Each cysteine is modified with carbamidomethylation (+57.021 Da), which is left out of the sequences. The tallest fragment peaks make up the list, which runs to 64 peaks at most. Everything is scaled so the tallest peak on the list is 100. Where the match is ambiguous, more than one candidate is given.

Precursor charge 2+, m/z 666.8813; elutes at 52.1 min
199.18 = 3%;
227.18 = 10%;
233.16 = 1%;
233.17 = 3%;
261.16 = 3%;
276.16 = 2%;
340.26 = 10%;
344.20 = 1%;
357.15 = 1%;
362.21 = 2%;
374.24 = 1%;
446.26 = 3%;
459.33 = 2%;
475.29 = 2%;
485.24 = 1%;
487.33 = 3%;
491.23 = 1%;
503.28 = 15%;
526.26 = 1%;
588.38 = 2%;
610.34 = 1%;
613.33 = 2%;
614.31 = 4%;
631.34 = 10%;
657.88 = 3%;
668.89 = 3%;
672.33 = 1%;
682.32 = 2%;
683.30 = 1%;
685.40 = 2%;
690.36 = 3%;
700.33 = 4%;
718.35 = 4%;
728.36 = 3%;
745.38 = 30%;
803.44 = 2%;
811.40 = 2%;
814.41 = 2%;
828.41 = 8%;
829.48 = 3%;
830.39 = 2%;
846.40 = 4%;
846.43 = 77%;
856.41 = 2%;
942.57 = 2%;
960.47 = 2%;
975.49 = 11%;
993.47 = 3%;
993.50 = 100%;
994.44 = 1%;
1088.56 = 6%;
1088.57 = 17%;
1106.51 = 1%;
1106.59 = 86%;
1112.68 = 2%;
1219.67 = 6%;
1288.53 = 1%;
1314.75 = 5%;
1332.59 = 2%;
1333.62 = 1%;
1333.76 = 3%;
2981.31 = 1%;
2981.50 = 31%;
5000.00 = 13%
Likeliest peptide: LIIFTNQGGIEK (confidence 0.99)
Modified residues: none
Mass error: +2.4 ppm
Backbone bonds with an ion: 9 of 11
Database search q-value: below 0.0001
Stretches of unproven order: G9-I10, E11-K12
Marked peaks:
- a2, 199.18
- b2, 227.18
- IF-CO internal, 233.17
- IF internal, 261.16
- y2, 276.16
- b3, 340.26
- IFT-H2O internal, 344.20
- NQGG internal, 357.15
- IFT internal, 362.21
- IIF internal, 374.24
- y4, 446.26
- a4, 459.33
- IIFT internal, 475.29
- b4, 487.33
- FTNQ internal, 491.23
- y5, 503.28
- b5, 588.38
- y11²⁺, 610.34
- y6-H2O, 613.33
- y6-NH3, 614.31
- y6, 631.34
- precursor-H2O²⁺, 657.88
- b6-NH3, 685.40
- y7-NH3, 728.36
- y7, 745.38
- y8-H2O, 828.41
- y8, 846.43
- y9-H2O, 975.49
- y9, 993.50
- y10-H2O, 1088.57
- y10, 1106.59
- y11, 1219.67

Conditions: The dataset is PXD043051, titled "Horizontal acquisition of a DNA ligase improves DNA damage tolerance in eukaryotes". This sample is of Adineta vaga origin. Conditions of this sample: material: whole animal soluble protein extract. Proteins were cut into peptides with trypsin. These spectra were measured on timsTOF Pro.